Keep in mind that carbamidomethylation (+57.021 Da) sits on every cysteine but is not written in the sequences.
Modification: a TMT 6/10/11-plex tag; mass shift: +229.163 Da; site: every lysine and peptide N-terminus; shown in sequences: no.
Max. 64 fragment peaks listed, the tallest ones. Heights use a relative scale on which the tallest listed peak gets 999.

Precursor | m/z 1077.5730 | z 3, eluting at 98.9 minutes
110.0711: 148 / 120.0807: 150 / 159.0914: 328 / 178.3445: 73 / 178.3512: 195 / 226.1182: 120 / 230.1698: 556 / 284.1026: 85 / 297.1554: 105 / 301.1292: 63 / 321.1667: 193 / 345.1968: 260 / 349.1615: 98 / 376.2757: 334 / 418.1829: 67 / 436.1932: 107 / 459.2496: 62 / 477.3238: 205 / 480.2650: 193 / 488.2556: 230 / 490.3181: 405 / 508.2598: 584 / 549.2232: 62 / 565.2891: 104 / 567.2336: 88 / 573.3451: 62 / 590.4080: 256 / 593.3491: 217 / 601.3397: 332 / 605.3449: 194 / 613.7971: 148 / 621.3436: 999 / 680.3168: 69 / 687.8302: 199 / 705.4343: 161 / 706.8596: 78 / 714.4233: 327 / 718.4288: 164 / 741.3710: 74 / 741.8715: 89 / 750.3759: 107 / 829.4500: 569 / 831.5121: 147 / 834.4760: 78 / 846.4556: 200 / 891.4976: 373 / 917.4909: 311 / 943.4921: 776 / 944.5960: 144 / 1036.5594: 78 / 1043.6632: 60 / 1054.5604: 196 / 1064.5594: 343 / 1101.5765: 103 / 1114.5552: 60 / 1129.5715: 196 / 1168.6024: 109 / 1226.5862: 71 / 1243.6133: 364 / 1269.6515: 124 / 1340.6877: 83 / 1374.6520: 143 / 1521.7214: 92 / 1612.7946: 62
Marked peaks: 621.3436 is b3; 508.2598 is b2; 230.1698 is cleaved tag; 490.3181 is y2; 1064.5594 is b7; 376.2757 is y1; 917.4909 is b6; 345.1968 is b1; 593.3491 is a3; 846.4556 is b5; 605.3449 is y3; 480.2650 is a2; 718.4288 is y4; 120.0807 is immonium F; 110.0711 is immonium H; 831.5121 is y5; 944.5960 is y6; 226.1182 is int PQ; 750.3759 is b12++; 436.1932 is int PGGHS; 297.1554 is int PQA; 349.1615 is int PGGH; 741.8715 is b12-H2O++ M+1; 567.2336 is int PGGHSM; 1036.5594 is a7; 706.8596 is b11++; 741.3710 is b12-H2O++; 1043.6632 is y7
Likeliest peptide: DYIPQAFPGGHSMILDSEVLLIDNK
Reliability: 0.99
Elemental formula: C141[13C]8H234N32[15N]2O43S; Monoisotopic mass: 3229.7099 Da; From protein: DNA ligase 3 (LIG3, P49916); Location: 543-567; Residues the ladder does not order: P4-Q5, P8-H11, M13-E18

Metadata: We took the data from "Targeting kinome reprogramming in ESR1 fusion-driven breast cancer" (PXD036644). Species listed for the study: Homo sapiens and Mus musculus. Sample details: material: patient-derived xenograft tumor; clinical group: ER-positive breast cancer; fraction: 05. Proteins were subjected to digestion with trypsin. Acquisition: HCD on LTQ Orbitrap.